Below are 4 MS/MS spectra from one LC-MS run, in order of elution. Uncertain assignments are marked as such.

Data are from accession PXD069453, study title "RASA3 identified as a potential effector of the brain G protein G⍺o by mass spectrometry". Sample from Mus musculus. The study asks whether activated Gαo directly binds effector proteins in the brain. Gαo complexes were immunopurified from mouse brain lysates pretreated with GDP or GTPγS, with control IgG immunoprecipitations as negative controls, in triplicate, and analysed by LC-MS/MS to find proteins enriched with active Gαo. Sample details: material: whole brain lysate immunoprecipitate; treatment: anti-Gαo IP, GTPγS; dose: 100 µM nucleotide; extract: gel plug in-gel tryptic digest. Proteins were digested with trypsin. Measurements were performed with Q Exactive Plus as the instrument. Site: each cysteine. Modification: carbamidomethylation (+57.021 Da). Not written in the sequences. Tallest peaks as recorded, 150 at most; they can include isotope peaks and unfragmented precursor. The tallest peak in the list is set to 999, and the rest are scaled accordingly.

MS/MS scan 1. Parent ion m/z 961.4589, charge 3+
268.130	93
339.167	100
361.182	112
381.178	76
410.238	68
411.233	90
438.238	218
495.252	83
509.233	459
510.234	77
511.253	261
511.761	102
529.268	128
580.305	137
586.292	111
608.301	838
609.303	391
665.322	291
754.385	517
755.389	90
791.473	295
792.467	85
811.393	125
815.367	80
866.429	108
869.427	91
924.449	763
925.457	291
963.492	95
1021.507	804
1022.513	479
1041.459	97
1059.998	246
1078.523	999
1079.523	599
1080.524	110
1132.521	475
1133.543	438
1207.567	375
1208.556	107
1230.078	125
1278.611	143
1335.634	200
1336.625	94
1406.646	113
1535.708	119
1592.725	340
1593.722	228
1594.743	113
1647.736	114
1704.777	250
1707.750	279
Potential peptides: no peptide assigned

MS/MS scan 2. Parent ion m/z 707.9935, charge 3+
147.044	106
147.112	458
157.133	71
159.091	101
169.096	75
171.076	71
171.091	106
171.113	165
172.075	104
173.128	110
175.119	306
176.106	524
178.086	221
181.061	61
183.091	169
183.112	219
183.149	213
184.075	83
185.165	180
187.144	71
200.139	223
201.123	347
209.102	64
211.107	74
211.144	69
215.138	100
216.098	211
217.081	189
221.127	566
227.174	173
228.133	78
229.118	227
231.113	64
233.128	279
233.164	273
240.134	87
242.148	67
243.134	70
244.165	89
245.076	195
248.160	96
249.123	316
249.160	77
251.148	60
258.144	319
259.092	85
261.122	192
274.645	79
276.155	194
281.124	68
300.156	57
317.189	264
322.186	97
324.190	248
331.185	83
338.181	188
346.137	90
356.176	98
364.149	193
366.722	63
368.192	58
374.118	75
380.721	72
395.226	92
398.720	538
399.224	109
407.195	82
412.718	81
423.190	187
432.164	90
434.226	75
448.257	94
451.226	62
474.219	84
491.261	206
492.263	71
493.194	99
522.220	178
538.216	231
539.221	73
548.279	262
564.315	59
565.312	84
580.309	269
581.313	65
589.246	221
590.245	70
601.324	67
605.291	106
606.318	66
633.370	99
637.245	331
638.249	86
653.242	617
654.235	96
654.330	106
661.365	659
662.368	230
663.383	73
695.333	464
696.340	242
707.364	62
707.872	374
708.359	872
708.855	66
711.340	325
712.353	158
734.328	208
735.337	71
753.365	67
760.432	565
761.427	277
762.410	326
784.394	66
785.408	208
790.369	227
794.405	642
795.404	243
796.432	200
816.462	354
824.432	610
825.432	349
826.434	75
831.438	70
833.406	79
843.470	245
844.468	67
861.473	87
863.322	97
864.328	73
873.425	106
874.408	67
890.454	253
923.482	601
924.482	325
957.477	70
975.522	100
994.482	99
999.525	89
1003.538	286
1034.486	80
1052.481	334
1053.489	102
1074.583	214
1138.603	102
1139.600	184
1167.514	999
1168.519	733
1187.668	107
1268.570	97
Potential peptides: not identified

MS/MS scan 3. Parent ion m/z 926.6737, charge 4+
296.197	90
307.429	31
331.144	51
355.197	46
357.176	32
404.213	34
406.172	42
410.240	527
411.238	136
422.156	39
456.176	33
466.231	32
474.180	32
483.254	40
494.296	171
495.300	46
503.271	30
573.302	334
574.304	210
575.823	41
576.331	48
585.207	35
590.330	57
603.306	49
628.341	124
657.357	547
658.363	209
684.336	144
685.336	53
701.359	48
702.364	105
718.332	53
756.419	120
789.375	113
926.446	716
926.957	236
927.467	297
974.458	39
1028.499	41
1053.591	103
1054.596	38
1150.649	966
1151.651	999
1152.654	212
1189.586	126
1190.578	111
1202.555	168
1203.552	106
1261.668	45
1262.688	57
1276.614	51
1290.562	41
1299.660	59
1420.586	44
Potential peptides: not identified

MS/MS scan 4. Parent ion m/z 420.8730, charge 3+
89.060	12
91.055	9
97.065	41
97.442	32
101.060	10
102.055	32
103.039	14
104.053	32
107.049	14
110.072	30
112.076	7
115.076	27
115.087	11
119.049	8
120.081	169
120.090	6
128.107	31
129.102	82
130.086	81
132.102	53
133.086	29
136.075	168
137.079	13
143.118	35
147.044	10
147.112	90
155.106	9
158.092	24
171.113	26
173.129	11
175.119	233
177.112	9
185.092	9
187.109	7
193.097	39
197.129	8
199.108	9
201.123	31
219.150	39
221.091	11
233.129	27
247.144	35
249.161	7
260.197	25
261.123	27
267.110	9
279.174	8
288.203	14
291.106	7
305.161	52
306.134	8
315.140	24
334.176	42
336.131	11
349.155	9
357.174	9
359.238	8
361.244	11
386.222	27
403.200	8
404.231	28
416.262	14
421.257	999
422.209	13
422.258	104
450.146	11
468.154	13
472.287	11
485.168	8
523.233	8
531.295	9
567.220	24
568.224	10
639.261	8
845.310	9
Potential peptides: unassigned